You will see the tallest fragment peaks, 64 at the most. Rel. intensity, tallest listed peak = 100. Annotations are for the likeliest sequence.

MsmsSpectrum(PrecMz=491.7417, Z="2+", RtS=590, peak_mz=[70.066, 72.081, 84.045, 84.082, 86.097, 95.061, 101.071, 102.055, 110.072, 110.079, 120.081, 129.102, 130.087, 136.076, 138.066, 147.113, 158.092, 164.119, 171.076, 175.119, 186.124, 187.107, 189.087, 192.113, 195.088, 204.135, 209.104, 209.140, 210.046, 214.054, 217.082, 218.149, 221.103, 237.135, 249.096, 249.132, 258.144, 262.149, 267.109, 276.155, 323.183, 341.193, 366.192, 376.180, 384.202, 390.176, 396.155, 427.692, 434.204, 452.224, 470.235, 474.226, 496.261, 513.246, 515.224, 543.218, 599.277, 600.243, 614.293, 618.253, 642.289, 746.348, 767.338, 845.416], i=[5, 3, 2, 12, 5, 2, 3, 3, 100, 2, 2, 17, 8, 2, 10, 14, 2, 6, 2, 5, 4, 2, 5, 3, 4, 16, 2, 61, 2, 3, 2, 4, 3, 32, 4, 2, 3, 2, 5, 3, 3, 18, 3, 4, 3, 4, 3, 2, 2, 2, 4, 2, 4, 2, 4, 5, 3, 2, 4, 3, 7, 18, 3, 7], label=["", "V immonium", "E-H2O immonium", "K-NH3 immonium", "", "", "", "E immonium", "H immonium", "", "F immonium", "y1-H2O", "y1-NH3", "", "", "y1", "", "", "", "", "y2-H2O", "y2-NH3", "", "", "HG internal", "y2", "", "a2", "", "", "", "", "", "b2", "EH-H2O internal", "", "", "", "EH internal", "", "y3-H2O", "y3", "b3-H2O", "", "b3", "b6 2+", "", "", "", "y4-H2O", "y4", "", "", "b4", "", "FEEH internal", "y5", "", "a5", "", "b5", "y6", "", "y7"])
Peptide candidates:
- HVFEEHGK 0.99
Molecular formula: C44H63N13O13 | Matched intensity: 78% | Cleavages seen: 7 of 7 | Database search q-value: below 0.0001 | Source protein: RRM domain-containing protein (grld-1, H2KYB8) | Residues: 187-194 | Organism: Caenorhabditis elegans | Measured neutral mass: 981.469 Da

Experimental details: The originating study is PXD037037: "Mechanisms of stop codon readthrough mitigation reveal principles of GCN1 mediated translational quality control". Organisms in this study: Caenorhabditis elegans and Homo sapiens. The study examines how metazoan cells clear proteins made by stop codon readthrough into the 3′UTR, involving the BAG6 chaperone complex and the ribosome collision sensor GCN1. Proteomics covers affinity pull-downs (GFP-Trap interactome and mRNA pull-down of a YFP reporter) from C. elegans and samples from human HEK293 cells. Peptides were generated by digestion with trypsin. The fragmentation method was HCD, and the measurements were made on Q Exactive HF.